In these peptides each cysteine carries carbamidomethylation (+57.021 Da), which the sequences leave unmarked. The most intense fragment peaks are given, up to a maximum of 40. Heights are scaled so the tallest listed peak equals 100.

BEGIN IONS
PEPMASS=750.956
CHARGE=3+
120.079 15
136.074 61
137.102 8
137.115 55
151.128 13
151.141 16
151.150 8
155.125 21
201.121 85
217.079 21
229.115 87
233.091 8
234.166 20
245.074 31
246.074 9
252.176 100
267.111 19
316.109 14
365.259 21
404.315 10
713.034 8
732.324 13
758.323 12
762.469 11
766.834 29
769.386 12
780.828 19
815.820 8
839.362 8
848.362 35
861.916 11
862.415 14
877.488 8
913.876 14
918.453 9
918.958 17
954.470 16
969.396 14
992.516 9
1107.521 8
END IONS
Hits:
1. VEMYS(ph)GS(ph)DDDDDFNK(+8)LPK(+8) (confidence 98%)
Mods: phosphorylation on S5, phosphorylation on S7, a heavy SILAC label on K15 and a heavy SILAC label on K18
Matched intensity: 57%
Protein match: Eukaryotic translation initiation factor 5B (EIF5B, O60841)
Position in protein: 131-148
Protein's organism: Homo sapiens
Order not shown by the fragments: V1-E2, M3-D10, F13-K15
Identified fragments: 120.079 [imm. F]; 136.074 [imm. Y]; 137.115 [y1-18]; 155.125 [y1]; 201.121 [a2]; 229.115 [b2]; 234.166 [y2-18]; 252.176 [y2]; 365.259 [y3]; 732.324 [y13-98^2+]; 762.469 [y6]; 815.820 [y14-98^2+]; 877.488 [y7]; 992.516 [y8]

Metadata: organism=Homo sapiens. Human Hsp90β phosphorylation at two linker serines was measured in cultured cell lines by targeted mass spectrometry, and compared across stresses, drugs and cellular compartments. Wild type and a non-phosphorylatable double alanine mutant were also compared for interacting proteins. Measurements were performed with Orbitrap Fusion as the instrument.